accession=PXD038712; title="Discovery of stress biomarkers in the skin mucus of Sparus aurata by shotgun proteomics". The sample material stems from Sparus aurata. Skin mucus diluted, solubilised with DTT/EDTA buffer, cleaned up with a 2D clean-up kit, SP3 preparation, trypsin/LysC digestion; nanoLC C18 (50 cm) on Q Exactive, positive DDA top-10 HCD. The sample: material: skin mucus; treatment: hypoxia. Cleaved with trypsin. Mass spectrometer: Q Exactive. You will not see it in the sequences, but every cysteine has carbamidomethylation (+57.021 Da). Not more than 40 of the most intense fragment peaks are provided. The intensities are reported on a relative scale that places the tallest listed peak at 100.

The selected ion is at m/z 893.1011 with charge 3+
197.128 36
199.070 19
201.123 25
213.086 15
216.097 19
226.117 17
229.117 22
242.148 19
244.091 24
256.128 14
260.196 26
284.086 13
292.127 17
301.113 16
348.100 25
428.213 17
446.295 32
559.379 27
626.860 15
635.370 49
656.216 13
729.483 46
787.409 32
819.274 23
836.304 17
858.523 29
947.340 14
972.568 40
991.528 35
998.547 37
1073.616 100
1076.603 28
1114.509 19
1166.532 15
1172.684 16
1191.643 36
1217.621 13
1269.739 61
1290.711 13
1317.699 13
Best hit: GNEEENYQIDTDPVTNEGILSVIK, probable, 90%
Modifications: none | Chemical formula: C114H181N29O45 | Theoretical neutral mass: 2676.2766 Da | Precursor mass error: +1.8 ppm | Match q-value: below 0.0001 | From protein: Cadherin 26, tandem duplicate 1 (A0A671W4A9) | Position in protein: 307-330 | Observed mass: 2676.281 Da | Order not fixed by the main ion series: G1-E3, E4-Y7, Q8-D12, G18-I19, S21-V22, I23-K24
Ions assigned:
197.128 36 int. PV
199.070 19 ?
201.123 25 int. VT
213.086 15 int. DP
216.097 19 int. TN
226.117 17 ?
229.117 22 int. ID
242.148 19 int. QI
244.091 24 int. NE
256.128 14 ?
260.196 26 y2
284.086 13 b3-NH3
292.127 17 int. YQ
301.113 16 b3
348.100 25 ?
428.213 17 ?
446.295 32 y4
559.379 27 y5
626.860 15 y12-NH3²⁺
635.370 49 y12²⁺
656.216 13 b6-NH3
729.483 46 y7
787.409 32 ?
819.274 23 b7-NH3
836.304 17 b7
858.523 29 y8
947.340 14 b8-NH3
972.568 40 y9
991.528 35 ?
998.547 37 ?
1073.616 100 y10
1076.603 28 ?
1114.509 19 ?
1166.532 15 ?
1172.684 16 y11
1191.643 36 ?
1217.621 13 ?
1269.739 61 y12
1290.711 13 ?
1317.699 13 ?